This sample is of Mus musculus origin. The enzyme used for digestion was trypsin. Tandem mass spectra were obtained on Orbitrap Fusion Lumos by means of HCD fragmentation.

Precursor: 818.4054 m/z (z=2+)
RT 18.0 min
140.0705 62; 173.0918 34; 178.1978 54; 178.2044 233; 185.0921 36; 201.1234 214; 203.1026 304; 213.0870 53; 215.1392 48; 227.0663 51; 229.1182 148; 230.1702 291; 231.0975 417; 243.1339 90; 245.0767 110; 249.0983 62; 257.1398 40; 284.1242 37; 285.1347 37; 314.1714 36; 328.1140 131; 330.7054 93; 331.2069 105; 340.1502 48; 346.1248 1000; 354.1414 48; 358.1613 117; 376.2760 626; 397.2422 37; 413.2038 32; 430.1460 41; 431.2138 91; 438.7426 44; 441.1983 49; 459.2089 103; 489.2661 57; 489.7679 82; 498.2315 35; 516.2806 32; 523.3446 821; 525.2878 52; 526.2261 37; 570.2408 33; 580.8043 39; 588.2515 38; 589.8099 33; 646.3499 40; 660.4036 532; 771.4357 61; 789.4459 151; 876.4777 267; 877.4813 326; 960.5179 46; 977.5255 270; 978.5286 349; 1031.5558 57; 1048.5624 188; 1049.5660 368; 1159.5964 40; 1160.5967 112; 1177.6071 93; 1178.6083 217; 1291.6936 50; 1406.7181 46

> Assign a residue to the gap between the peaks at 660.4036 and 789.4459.
Gap of 129.0423 observed, consistent with residue mass 129.0426 for glutamate (E).

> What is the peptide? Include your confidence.
TEDLEATSEHFK[+229.1629]
Certainty: 99%

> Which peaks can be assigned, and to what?
* 173.0918 = AT internal
* 201.1234 = DL-CO internal
* 203.1026 = a2+
* 213.0870 = b2-H2O+
* 215.1392 = LE-CO internal
* 227.0663 = ED-H2O internal
* 229.1182 = DL internal
* 230.1702 = whole tag
* 231.0975 = b2+
* 243.1339 = LE internal
* 245.0767 = ED internal
* 257.1398 = HF-CO internal
* 285.1347 = HF internal
* 314.1714 = LEA internal
* 328.1140 = b3-H2O+
* 340.1502 = EDL-H2O internal
* 346.1248 = b3+
* 354.1414 = SEH internal
* 358.1613 = EDL internal
* 376.2760 = y1+
* 431.2138 = a4+
* 441.1983 = b4-H2O+
* 459.2089 = b4+
* 489.2661 = y6++
* 523.3446 = y2+
* 570.2408 = b5-H2O+
* 588.2515 = b5+
* 660.4036 = y3+
* 771.4357 = y4-H2O+
* 789.4459 = y4+
* 876.4777 = y5+
* 977.5255 = y6+
* 1048.5624 = y7+
* 1159.5964 = y8-H2O+
* 1177.6071 = y8+

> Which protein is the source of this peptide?
Vesicle-associated membrane protein 8 (Vamp8, O70404), residues 48 to 59.

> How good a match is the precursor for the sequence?
The theoretical value, m/z 818.4068, yields a relative error of -1.7 ppm.

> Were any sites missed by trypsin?
No.

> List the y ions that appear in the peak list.
y1, y2, y3, y4, y5, y6, y7 and y8.